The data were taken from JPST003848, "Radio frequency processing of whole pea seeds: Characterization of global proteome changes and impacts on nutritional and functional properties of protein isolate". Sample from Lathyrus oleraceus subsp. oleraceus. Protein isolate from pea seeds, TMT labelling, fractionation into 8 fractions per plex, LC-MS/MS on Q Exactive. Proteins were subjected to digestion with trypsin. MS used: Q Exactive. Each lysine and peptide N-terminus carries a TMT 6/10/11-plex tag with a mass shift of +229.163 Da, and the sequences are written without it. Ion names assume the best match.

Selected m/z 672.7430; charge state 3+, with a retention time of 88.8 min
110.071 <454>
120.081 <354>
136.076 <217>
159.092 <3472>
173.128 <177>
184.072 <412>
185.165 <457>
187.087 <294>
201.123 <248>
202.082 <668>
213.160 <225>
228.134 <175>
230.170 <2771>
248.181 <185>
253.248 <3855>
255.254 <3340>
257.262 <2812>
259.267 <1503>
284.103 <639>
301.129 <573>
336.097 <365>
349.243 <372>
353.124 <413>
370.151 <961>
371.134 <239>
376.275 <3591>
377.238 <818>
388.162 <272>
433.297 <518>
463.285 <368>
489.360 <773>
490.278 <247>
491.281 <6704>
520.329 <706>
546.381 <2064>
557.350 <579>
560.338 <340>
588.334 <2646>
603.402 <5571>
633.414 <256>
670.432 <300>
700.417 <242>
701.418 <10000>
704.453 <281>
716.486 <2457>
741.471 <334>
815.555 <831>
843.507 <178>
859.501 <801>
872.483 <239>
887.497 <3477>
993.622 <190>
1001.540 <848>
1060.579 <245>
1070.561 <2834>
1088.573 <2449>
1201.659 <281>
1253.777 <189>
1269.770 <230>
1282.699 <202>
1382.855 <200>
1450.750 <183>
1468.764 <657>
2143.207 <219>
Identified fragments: 120.081 [imm(F)], 159.092 [imm(W)], 173.128 [SL-CO internal], 184.072 [NS-H2O internal], 185.165 [LV-CO internal], 201.123 [SL internal], 202.082 [NS internal], 213.160 [LV internal], 228.134 [LGG internal], 230.170 [intact tag], 301.129 [WN internal], 349.243 [a1], 370.151 [WNS-H2O internal], 376.275 [y1], 377.238 [b1], 388.162 [WNS internal], 463.285 [a2], 489.360 [y2], 491.281 [b2], 546.381 [y3], 560.338 [a3], 588.334 [b3], 603.402 [y4], 701.418 [b4], 716.486 [y5], 815.555 [y6], 859.501 [a5], 887.497 [b5], 1001.540 [b6], 1060.579 [a7], 1070.561 [b7-H2O], 1088.573 [b7], 1201.659 [b8]
Putative peptide: FNPLWNSLVLGGIK, 0.99
Modified residues: only the fixed ones | Measured neutral mass: 2015.207 Da